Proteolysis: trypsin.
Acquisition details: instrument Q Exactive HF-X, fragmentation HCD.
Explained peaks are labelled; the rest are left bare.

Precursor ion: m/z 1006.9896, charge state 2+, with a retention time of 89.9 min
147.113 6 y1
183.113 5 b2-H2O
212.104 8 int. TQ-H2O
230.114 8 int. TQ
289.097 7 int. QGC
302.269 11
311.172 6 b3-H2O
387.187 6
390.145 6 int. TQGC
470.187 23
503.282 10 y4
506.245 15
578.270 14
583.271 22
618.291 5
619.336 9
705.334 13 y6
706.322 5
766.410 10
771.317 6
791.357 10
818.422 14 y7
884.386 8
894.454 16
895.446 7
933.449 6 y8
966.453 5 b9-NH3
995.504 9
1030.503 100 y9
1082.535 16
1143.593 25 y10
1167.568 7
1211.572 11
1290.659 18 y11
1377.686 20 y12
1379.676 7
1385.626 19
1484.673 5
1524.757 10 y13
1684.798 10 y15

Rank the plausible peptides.
VTQGCFSFLPDLSDDQIK
Probability: 0.99

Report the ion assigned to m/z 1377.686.
What appears at m/z 1377.686 is y12, namely the last 12 residues (SFLPDLSDDQIK), charge 1+.

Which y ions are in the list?
y1, y4, y6, y7, y8, y9, y10, y11, y12, y13 and y15.